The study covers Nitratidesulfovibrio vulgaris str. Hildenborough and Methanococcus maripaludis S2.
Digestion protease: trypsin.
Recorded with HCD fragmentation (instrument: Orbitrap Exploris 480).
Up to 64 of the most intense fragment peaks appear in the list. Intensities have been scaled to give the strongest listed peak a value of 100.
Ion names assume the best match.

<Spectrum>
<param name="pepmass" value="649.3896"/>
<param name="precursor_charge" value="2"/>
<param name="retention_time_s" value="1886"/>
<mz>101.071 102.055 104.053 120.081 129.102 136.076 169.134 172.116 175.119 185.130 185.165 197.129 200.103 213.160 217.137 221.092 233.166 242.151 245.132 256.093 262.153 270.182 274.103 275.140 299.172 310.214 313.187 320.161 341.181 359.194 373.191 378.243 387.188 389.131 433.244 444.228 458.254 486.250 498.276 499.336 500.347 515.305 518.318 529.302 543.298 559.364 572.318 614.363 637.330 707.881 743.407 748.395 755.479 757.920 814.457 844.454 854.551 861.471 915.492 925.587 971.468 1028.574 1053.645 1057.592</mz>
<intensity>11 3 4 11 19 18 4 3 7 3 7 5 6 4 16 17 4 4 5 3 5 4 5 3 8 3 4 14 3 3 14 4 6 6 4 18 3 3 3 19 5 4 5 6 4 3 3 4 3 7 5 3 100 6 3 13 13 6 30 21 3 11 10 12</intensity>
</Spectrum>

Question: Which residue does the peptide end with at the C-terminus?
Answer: Arginine, symbol R.

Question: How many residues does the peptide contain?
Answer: It has 12 residues.

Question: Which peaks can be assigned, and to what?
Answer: 175.119 y1 | 755.479 y7 | 378.243 y7²⁺ | 854.551 y8 | 925.587 y9 | 1053.645 y10 | 245.132 b2 | 373.191 b3 | 444.228 b4 | 543.298 b5 | 518.318 y10-H2O²⁺ | 217.137 a2 | 515.305 a5 | 299.172 internal-QAV | 310.214 internal-PVI | 313.187 internal-LQA | 101.071 imm(Q) | 104.053 imm(M)

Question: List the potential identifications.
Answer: MLQAVPVIIGTR (almost certain, 99%)
Looks chimeric with: YGVLVGTDLIATEDPVKR/3 at m/z 649.36, with 221.092 b2 | 320.161 b3 | 433.244 b4 | 499.336 y4 | 614.363 y5 | 743.407 y6 | 844.454 y7 | 915.492 y8 | 1028.574 y9